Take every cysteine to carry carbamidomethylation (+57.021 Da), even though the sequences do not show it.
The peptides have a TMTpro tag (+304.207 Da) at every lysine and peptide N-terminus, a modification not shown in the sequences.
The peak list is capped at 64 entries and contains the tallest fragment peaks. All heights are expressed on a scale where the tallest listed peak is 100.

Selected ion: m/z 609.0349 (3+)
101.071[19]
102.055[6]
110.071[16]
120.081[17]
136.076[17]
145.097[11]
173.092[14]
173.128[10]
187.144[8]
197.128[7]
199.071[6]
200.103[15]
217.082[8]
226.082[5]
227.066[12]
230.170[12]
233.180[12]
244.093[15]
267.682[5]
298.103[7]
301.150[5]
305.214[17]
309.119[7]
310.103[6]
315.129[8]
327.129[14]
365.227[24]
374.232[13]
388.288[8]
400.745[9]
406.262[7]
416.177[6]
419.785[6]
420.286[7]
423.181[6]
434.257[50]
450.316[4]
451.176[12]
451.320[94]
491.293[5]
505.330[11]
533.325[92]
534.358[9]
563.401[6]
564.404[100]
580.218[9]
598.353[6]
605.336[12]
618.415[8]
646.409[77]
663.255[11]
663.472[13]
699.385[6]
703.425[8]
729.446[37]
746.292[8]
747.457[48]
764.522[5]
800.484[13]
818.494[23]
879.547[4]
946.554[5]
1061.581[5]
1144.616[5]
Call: EVITAQDTVIK
ID confidence: 0.99
Could also be: none
Modified residues: only the fixed ones; Molecular formula: C69[13C]14H143N15[15N]4O25; Error: -1.4 ppm; Matched intensity: 69%; Bond coverage: 10 of 10; Protein match: Structural maintenance of chromosomes protein 2 (SMC2, O95347); Residues whose order the peaks leave open: none
Identified fragments: y2 at 564.404, y1 at 451.320, b2 at 533.325, b3 at 646.409, b1 at 434.257, b4 at 747.457, b4-H2O at 729.446, b5 at 818.494, immonium Q at 101.071, whole tag at 305.214, int. QD at 244.093, int. AQ at 200.103, int. TA at 173.092, y3 at 663.472, b5-H2O at 800.484, int. TA-CO at 145.097, a2 at 505.330, int. DT at 217.082, a3 at 618.415, int. AQD at 315.129, a1 at 406.262, immonium E at 102.055, int. TAQD at 416.177, int. DT-H2O at 199.071, int. TAQ at 301.150, b7 at 1061.581, b8-H2O at 1144.616, b6 at 946.554, y4 at 764.522, y5 at 879.547

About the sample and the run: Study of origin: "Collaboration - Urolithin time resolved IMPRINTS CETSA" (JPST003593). The sample comes from Homo sapiens. Experimental condition: strain: HEK293; material: cells; fraction: 8. The protease here was trypsin. Setup: Q Exactive, HCD.